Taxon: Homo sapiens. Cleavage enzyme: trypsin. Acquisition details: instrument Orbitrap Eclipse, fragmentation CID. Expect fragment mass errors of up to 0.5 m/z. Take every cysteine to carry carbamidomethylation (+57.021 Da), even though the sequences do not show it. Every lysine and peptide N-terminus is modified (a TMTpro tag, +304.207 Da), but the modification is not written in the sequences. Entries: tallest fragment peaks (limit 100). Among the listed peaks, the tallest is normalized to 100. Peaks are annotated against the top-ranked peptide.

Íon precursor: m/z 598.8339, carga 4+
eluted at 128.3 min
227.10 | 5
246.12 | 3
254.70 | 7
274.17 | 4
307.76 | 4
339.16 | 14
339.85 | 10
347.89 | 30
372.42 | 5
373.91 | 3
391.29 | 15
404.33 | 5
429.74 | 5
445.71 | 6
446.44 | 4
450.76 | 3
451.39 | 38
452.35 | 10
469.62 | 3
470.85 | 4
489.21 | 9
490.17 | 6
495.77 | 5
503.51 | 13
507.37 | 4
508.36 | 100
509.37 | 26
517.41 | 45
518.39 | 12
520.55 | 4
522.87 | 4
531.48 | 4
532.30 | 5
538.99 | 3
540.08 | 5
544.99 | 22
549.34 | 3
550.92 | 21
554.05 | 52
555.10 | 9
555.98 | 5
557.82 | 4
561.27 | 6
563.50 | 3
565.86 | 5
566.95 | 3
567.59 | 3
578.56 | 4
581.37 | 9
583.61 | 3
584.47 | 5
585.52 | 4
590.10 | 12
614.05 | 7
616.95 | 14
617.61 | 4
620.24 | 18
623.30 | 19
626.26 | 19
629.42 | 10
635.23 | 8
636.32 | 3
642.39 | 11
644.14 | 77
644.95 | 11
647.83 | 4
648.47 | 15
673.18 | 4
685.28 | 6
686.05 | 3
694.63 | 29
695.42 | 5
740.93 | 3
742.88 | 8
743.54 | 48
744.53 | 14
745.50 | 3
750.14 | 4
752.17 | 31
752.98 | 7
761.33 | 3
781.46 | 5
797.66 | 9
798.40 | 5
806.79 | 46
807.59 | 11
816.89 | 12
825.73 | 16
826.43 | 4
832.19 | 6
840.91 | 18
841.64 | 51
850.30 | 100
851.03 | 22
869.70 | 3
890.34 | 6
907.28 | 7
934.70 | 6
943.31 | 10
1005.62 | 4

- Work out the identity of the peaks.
  - 347.89: y3++
- 391.29: y4++ or y8-H2O+++
- 404.33: b1+
- 451.39: y1+
- 452.35: y1+ iso1
- 503.51: b6++
- 508.36: y2+
- 509.37: y2+ iso1
- 517.41: b2+
- 518.39: b2+ iso1
- 550.92: y12+++
- 554.05: b7++
- 626.26: y14+++
- 644.14: y9++
- 694.63: y10++
- 743.54: b4+
- 744.53: b4+ iso1
- 752.17: y11++
- 781.46: y4+
- 797.66: b12-H2O++
- 806.79: b12++
- 825.73: y12++
- 850.30: b13++
- 943.31: b14++
- 1005.62: b6+

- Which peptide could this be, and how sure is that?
  1. VLPEFDTPGHTLSWGK (secure)

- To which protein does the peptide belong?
  Beta-hexosaminidase subunit beta (HEXB, P07686), residues 285 to 300.

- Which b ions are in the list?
  b1, b2, b4, b6, b7, b12, b13 and b14.

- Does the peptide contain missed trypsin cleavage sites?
  No site was missed.

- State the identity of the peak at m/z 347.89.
  m/z 347.89 represents y3++, namely the last 3 residues (WGK), charge 2+.